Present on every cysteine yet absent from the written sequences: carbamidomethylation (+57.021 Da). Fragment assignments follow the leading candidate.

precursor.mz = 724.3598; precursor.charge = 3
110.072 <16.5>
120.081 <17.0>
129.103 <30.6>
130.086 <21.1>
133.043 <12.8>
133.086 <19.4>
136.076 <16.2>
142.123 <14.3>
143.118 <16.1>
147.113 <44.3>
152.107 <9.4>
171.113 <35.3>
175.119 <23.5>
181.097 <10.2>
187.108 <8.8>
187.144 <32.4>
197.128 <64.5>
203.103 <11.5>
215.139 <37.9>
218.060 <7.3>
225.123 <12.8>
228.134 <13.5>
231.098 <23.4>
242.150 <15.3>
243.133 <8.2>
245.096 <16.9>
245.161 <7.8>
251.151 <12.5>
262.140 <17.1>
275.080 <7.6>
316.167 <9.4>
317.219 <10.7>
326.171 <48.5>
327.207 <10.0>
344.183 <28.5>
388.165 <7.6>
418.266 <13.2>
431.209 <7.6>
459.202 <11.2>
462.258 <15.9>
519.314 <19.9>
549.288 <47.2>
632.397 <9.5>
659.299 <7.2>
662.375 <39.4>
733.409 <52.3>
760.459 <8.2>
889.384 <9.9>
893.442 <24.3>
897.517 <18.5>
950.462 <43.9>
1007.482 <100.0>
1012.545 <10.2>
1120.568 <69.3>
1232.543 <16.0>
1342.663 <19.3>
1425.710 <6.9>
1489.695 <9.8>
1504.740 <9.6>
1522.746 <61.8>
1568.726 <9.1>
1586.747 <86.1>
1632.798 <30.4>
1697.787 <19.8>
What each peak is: y1 147.113, y3 317.219, y4 418.266, y5 519.314, y6 632.397, y7 760.459, y8 897.517, y9 1012.545, y12 1342.663, y13 1489.695, y14 1586.747, b2 215.139, b3 344.183, y1-H2O 129.103, y1-NH3 130.086, y14-CH4SO 1522.746, y14-H2O 1568.726, y15-NH3 1697.787, b2-H2O 197.128, b3-H2O 326.171, a2 187.144, Imm-H 110.072
ID: LTELQPM(+15.99)NSEDHQITTGIK (prob. 0.99)
Molecular formula: C91H151N25O34S
Error: -0.0 ppm
Matched intensity: 42%
Cleavages seen: 13 of 18
Neutral mass: 2170.058 Da

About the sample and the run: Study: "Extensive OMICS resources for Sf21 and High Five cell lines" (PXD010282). Species listed for the study: Spodoptera frugiperda and Trichoplusia ni. Experimental condition: strain: Sf21; material: cells; extract: tryptic peptides, high pH reversed-phase prefractionated; method: MaxQuant Andromeda peak list, HCD FTMS. The protease here was trypsin. Multiply charged fragments may be listed at their singly charged m/z, since the data were charge-deconvoluted.